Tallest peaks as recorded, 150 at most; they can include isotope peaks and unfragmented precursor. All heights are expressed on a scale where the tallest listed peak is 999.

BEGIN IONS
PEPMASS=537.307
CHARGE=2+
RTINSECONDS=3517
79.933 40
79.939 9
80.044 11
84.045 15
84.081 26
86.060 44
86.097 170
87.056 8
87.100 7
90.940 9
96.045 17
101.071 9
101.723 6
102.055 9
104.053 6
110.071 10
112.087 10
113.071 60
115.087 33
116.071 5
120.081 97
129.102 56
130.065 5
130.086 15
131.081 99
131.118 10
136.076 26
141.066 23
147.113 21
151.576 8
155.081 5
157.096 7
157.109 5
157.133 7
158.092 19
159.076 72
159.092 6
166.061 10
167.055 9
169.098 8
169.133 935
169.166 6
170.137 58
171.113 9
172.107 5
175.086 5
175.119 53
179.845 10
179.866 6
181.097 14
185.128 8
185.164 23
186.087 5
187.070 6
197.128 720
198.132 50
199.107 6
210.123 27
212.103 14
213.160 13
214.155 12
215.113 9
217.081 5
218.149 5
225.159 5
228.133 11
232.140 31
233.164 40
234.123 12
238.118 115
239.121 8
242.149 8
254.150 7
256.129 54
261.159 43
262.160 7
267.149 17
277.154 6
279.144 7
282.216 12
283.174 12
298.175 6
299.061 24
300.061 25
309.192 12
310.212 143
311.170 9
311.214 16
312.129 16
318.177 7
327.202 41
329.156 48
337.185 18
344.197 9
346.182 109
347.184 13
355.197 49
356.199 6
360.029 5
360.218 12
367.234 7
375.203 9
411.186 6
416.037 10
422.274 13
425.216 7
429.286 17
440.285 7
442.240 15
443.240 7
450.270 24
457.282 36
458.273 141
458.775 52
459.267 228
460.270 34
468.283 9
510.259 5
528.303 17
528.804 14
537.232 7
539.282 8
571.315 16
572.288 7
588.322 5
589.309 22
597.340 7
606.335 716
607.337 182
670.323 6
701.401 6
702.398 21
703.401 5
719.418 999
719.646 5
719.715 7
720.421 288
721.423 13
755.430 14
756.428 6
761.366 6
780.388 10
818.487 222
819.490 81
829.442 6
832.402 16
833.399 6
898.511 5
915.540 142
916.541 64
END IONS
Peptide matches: {"GTPVIFINGR": "99%"}
PTMs: none
Elemental formula: C49H80N14O13
Share of listed intensity explained: 87%
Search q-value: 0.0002
Source protein: TonB-dependent receptor domain protein (PBR_2767, D8DZ54)
Position in protein: 143-152
Neutral mass: 1072.599 Da
Order not shown by the fragments: G1-T2
Assigned peaks:
175.12 → y1
232.14 → y2
346.18 → y3
459.27 → y4
606.34 → y5
719.42 → y6
818.49 → y7
915.54 → y8
458.27 → y8++
159.08 → b2
256.13 → b3
355.20 → b4
468.28 → b5
157.11 → y1-H2O
158.09 → y1-NH3
215.11 → y2-NH3
329.16 → y3-NH3
442.24 → y4-NH3
589.31 → y5-NH3
702.40 → y6-NH3
898.51 → y8-NH3
141.07 → b2-H2O
238.12 → b3-H2O
337.19 → b4-H2O
450.27 → b5-H2O
597.34 → b6-H2O
131.08 → a2
228.13 → a3
327.20 → a4
440.29 → a5
528.30 → parent-H2O++
169.13 → internal PV-CO
171.11 → internal TP-CO
181.10 → internal TP-H2O
185.16 → internal VI-CO
197.13 → internal PV
199.11 → internal TP
213.16 → internal VI
233.16 → internal IF-CO
261.16 → internal IF
298.18 → internal TPV
310.21 → internal PVI
375.20 → internal FIN
457.28 → internal PVIF
86.10 → immonium L/I
87.06 → immonium N
112.09 → immonium R-NH3
120.08 → immonium F
87.10 → immonium L/I isotope
170.14 → internal PV-CO isotope
198.13 → internal PV isotope
239.12 → b3-H2O isotope
262.16 → internal IF isotope
311.21 → internal PVI isotope
347.18 → y3 isotope
356.20 → b4 isotope
443.24 → y4-NH3 isotope
458.78 → y8++ isotope
460.27 → y4 isotope
528.80 → parent-H2O++ isotope
607.34 → y5 isotope
703.40 → y6-NH3 isotope
720.42 → y6 isotope
721.42 → y6 2nd isotope
819.49 → y7 isotope
916.54 → y8 isotope

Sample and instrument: The sample derives from Segatella baroniae B14. Conditions of this sample: strain: B14; material: cells; medium: M2-B. Digestion enzyme: trypsin. Setup: Q Exactive HF, HCD.